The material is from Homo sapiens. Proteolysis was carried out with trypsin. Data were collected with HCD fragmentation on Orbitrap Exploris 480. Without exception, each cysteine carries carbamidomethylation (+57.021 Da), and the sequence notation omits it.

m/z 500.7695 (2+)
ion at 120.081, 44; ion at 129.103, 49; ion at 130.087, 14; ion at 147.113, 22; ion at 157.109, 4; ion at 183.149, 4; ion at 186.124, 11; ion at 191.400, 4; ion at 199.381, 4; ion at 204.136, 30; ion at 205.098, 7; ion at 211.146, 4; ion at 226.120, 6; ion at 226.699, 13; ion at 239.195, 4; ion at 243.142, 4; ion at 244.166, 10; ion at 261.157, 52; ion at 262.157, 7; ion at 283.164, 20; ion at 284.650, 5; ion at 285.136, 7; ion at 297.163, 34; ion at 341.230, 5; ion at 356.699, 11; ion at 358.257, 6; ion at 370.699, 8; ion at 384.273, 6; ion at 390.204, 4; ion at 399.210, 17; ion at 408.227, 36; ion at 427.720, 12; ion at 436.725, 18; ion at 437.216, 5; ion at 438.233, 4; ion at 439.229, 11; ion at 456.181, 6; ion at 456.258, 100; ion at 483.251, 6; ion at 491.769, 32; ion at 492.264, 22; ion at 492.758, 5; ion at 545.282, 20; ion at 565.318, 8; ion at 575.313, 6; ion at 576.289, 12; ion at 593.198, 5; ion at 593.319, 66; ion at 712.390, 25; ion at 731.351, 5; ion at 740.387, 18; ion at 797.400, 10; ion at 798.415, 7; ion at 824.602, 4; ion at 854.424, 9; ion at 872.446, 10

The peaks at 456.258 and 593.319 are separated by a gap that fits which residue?
Peak-to-peak difference 137.061; matches histidine (H), residue mass 137.059.

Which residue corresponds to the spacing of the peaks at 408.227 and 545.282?
A difference of 137.055 is observed; it matches histidine (H), residue mass 137.059.

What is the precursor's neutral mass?
(m/z − 1.00728) × 2 = 999.524 Da.

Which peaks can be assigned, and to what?
- 456.258: b4
- 593.319: b5
- 261.157: y3
- 129.103: y1-H2O
- 120.081: immonium F
- 408.227: y4
- 297.163: b5²⁺
- 491.769: prec-H2O²⁺
- 204.136: y2
- 712.390: a6
- 147.113: y1
- 492.264: prec-NH3²⁺
- 545.282: y5
- 740.387: b6
- 399.210: b7²⁺
- 130.087: y1-NH3
- 427.720: b8²⁺
- 576.289: b5-NH3
- 186.124: y2-H2O
- 439.229: b4-NH3
- 797.400: b7
- 854.424: b8
- 370.699: b6²⁺
- 205.098: int. FG
- 285.136: int. HF
- 575.313: b5-H2O
- 341.230: b3
- 437.216: int. LADH
- 731.351: y7
- 390.204: b7-H2O²⁺

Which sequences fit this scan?
RLADHFGGK (confident)